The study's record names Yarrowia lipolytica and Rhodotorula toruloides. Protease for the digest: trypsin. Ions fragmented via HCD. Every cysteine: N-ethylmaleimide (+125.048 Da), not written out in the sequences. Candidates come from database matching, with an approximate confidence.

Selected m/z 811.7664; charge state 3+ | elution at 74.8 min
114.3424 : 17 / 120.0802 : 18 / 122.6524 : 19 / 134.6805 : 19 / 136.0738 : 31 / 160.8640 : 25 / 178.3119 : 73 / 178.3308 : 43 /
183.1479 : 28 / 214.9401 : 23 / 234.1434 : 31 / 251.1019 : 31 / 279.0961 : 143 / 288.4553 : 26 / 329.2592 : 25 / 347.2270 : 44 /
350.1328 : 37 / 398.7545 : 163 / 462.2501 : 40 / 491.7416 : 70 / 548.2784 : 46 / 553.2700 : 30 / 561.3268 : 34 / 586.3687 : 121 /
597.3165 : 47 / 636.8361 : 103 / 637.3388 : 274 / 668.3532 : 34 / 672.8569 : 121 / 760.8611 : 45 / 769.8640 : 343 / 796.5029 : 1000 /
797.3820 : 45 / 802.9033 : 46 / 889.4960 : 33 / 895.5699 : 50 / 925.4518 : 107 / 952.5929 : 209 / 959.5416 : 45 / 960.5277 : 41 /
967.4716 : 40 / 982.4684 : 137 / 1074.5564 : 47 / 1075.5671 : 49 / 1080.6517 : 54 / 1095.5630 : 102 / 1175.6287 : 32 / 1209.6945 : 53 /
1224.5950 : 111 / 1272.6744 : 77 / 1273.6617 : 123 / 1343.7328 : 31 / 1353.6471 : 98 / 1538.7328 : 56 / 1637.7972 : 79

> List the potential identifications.
HAIFQAEQGLEEQGVPIGAALVR (99%)

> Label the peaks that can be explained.
120.0802 is immonium F; 398.7545 is y8^2; 491.7416 is b9^2; 548.2784 is b10^2; 586.3687 is y6; 597.3165 is b5; 668.3532 is b6; 760.8611 is b14-H2O^2; 769.8640 is b14^2; 796.5029 is y8; 797.3820 is b7; 895.5699 is y9; 925.4518 is b8; 952.5929 is y10; 982.4684 is b9; 1080.6517 is y11; 1095.5630 is b10; 1209.6945 is y12; 1224.5950 is b11; 1353.6471 is b12; 1538.7328 is b14; 1637.7972 is b15

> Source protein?
Cytosine deaminase (FGENESH: predicted gene_6.73, A0A0K3CFL8, Rhodotorula toruloides), residues 26 to 48.

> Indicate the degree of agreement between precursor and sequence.
Referenced to the computed m/z of 811.7677, the error is -1.6 ppm.

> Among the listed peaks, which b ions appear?
b5, b6, b7, b8, b9, b10, b11, b12, b14 and b15.

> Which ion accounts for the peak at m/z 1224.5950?
The peak at m/z 1224.5950 is the ion b11, which here means the first 11 residues (HAIFQAEQGLE), charge 1+.